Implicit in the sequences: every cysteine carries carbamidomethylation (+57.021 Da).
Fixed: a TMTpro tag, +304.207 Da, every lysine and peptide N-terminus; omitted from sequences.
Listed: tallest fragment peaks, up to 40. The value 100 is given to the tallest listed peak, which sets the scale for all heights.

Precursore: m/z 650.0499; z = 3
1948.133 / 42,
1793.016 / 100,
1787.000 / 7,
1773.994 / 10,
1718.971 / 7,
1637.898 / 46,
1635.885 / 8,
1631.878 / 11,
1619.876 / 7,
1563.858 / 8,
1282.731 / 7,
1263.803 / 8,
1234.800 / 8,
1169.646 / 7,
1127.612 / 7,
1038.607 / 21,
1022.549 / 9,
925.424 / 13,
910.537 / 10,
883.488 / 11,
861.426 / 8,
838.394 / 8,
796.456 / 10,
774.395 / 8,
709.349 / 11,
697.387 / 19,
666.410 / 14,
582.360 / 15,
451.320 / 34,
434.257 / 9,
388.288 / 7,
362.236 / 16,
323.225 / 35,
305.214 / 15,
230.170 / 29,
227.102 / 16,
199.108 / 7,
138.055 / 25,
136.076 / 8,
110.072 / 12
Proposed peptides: {"GKEDMLSQK": "99%"}
Molecular formula: C66[13C]21H149N15[15N]6O25S; Mass error: -0.1 ppm; Matched intensity: 25%; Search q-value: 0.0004; Protein match: Alpha-actinin-3 (LOC103058086, A0A9F2WJ77); Location: 420-428; Protein's organism: Python bivittatus; Order taken from the database: K2-D4, S7-Q8
Fragment matches:
precursor 1948.133
y1 451.320
b4 1038.607
b1 362.236
intact tag 305.214
y3 666.410
y5 910.537
b6 1282.731
b5 1169.646

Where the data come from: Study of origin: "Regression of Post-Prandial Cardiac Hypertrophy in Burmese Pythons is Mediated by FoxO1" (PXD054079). Organism(s): Python bivittatus. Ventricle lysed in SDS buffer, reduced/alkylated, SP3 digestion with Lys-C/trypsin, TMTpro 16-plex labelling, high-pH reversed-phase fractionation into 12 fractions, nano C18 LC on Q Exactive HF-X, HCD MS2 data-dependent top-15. Peptides were generated by digestion with trypsin. For these measurements the instrument was Q Exactive HF-X. Note that fragments of known charge are reported as if singly charged.